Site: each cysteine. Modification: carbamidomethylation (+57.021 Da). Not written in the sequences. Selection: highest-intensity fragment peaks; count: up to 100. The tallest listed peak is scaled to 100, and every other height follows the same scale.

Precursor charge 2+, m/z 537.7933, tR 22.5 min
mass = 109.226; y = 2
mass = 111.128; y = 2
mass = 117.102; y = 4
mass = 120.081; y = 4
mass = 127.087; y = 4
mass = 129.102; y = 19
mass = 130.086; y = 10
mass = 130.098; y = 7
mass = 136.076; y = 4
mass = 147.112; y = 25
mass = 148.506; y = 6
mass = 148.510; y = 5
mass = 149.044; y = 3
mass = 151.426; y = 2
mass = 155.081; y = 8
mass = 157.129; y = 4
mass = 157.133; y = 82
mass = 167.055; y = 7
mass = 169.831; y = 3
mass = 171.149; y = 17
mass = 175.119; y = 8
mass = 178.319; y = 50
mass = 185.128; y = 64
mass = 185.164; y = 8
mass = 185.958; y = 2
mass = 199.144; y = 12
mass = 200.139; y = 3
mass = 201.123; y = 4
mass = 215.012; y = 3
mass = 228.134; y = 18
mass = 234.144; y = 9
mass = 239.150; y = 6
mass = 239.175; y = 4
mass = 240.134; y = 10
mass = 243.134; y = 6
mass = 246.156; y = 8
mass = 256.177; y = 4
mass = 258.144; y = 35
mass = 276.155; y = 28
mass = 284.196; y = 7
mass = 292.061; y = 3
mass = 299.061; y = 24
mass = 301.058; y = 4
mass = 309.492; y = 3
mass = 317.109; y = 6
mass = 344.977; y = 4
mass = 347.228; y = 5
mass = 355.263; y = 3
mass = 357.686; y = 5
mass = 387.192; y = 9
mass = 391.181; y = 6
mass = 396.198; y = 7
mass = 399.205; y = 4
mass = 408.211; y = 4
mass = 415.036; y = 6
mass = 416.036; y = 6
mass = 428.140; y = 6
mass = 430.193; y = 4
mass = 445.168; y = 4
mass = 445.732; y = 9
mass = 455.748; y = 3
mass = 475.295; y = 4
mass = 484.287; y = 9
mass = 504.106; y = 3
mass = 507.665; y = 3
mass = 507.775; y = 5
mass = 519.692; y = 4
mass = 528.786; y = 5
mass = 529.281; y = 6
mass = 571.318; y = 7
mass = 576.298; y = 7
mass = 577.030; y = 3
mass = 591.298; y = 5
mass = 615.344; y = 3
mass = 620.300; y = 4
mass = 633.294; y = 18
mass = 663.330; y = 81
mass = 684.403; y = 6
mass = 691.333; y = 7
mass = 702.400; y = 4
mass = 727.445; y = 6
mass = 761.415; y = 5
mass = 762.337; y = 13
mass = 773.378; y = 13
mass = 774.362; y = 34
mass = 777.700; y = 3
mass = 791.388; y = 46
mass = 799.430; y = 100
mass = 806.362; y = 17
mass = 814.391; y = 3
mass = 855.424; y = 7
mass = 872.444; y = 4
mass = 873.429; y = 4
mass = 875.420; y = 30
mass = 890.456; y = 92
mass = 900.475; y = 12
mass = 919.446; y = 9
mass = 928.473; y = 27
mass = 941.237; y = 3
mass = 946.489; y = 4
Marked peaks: y_1 +K 147.112, y_2 +S 234.144, y_3 +L 347.228, y_5 +ND 576.298, y_6 +S 663.330, y_7 +Q 791.388, y_7(2+) 396.198, y_8 +V 890.456, y_8(2+) 445.732, b_2 +AI 185.128, b_3 +V 284.196, b_9 928.473, y_1-H2O 129.102, y_1-NH3 130.086, y_7-H2O 773.378, y_7-NH3 774.362, y_7-H2O(2+) 387.192, y_8-H2O 872.444, y_8-NH3 873.429, a_2 157.133, a_9 900.475, p-H2O(2+) 528.786, p-NH3(2+) 529.281, VQ-CO internal 200.139, LS internal 201.123, VQ internal 228.134, SND internal 317.109, SNDL internal 430.193, QSND internal 445.168
ID: AIVQSNDLSK (0.99)
Modifications: none; Formula: C45H79N13O17; Mass error: +0.3 ppm; Share of listed intensity explained: 49%; Cleavages seen: 7 of 9; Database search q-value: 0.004

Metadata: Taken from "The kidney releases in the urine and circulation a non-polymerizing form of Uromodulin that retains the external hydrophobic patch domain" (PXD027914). Sample details: organism: Homo sapiens; method: Orbitrap Fusion Lumos, trypsin digest, EThcD. Enzymatic digestion was performed using trypsin. Spectra were acquired by HCD fragmentation.